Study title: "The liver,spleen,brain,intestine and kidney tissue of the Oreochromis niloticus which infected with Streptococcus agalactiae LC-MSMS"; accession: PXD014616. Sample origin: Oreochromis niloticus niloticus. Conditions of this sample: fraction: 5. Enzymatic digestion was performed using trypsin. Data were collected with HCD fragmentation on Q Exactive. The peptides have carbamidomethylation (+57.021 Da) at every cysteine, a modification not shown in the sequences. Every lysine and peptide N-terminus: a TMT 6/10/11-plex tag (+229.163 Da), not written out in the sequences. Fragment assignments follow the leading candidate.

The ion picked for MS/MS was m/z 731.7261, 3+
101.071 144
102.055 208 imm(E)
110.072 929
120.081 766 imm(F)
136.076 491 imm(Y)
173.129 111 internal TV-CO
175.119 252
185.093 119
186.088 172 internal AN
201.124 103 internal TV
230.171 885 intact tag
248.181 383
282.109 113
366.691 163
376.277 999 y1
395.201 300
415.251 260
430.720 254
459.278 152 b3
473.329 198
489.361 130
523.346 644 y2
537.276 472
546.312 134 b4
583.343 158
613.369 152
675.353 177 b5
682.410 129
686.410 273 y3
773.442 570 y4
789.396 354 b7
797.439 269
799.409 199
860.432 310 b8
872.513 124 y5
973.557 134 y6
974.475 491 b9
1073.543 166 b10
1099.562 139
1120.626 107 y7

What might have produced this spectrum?
SAASEGGANVFTVSYFK
How sure: 99%
Close rivals: -

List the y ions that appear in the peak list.
y1, y2, y3, y4, y5, y6 and y7.

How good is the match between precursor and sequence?
+2.1 ppm, based on a calculated m/z of 731.7246.

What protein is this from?
Aspartate--tRNA ligase, cytoplasmic (DARS1, A0A669DWQ4), residues 268 to 284.